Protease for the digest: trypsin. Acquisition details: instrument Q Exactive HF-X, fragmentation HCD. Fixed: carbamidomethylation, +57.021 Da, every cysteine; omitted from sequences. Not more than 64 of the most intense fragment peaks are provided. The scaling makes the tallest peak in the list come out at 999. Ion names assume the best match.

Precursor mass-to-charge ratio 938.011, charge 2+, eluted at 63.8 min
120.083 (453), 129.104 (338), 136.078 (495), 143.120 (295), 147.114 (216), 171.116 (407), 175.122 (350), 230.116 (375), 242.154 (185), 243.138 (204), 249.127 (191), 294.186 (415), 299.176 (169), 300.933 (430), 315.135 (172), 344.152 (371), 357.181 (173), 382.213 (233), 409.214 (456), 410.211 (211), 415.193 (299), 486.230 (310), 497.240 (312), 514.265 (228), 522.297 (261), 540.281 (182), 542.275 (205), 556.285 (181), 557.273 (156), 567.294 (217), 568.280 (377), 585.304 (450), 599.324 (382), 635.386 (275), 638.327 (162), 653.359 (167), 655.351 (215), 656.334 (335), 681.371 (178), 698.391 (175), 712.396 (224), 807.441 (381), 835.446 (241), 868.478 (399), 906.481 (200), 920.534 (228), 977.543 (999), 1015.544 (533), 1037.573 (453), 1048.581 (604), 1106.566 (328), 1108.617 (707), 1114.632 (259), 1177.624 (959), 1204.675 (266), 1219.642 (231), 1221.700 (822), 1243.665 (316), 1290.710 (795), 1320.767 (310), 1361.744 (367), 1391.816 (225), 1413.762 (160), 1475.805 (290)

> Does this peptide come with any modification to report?
Negative.

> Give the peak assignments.
120.08 Imm-F; 129.10 y1-H2O; 143.12 a2; 147.11 y1; 171.12 b2; 230.12 int(TQ); 242.15 int(AGL); 243.14 int(IE); 294.19 y2; 299.18 int(NAI); 382.21 b4-H2O; 409.21 y3; 497.24 b5-NH3; 514.27 b5; 522.30 y4; 567.29 b6-H2O; 568.28 b6-NH3; 585.30 b6; 635.39 y5; 681.37 y13 2+; 698.39 b7; 807.44 y7; 920.53 y8; 977.54 y9; 1048.58 y10; 1177.62 y11; 1290.71 y12; 1361.74 y13; 1475.81 y14

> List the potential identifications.
* VATQNAIEAGLGDIIDFK [confident]

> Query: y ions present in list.
y1, y2, y3, y4, y5, y7, y8, y9, y10, y11, y12, y13 and y14.